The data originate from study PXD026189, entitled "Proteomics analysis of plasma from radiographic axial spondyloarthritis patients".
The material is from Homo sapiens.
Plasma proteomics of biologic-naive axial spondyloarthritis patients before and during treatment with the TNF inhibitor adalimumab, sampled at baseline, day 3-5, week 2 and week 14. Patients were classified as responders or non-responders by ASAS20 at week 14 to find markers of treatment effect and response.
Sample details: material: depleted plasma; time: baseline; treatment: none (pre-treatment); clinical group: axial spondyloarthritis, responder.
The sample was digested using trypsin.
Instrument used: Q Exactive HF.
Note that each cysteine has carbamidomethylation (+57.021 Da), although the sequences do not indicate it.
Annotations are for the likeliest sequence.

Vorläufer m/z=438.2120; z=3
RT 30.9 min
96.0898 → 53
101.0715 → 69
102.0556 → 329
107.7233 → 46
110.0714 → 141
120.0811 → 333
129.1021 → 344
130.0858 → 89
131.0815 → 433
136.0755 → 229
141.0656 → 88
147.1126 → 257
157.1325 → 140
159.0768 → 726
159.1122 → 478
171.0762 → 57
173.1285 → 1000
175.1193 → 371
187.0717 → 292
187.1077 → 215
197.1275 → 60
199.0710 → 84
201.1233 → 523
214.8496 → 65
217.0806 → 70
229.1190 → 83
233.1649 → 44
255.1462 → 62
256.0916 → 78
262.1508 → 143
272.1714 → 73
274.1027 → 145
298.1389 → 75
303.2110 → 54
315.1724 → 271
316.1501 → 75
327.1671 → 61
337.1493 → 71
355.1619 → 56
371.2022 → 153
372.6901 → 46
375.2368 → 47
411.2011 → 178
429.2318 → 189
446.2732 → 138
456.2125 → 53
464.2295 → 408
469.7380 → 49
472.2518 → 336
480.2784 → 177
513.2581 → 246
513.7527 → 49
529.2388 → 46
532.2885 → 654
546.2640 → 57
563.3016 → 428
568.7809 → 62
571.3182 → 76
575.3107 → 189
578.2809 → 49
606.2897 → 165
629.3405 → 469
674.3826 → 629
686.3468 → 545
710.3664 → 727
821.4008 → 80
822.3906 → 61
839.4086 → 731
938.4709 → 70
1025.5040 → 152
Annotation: no ion series assigned
Ranked matches: unknown